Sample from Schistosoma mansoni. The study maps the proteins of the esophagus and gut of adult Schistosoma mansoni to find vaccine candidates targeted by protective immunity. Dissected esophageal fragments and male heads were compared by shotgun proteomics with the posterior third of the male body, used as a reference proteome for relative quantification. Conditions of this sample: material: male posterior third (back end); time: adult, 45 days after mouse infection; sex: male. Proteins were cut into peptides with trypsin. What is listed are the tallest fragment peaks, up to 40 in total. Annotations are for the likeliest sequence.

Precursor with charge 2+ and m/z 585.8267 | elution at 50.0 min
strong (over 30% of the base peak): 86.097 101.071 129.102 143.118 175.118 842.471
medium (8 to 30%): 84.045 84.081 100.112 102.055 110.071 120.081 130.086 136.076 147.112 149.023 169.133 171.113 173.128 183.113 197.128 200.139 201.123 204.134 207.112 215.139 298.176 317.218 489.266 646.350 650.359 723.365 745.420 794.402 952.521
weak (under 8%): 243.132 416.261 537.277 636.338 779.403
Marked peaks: {"175.118": "y1 +R", "416.261": "y3 +LQ", "646.350": "y5 +TE", "745.420": "y6 +V", "842.471": "y7 +P", "201.123": "b2 +LS", "952.521": "y8-H2O", "183.113": "b2-H2O", "173.128": "a2", "298.176": "internal PVT", "84.045": "Imm-E-H2O", "86.097": "Imm-L/I", "101.071": "Imm-Q", "102.055": "Imm-E"}
Candidates:
* LSQPVTELQR - confident
Formula: C50H87N15O17; Calculated mass: 1169.6404 Da; Precursor error: -1.4 ppm; Intensity explained: 49%; Backbone bonds with an ion: 6 of 9; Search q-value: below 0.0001; Protein match: Eukaryotic translation initiation factor 3 subunit J (A0A3Q0KCF8); Measured neutral mass: 1169.639 Da; Stretches of unproven order: L1-S2, T6-E7, L8-Q9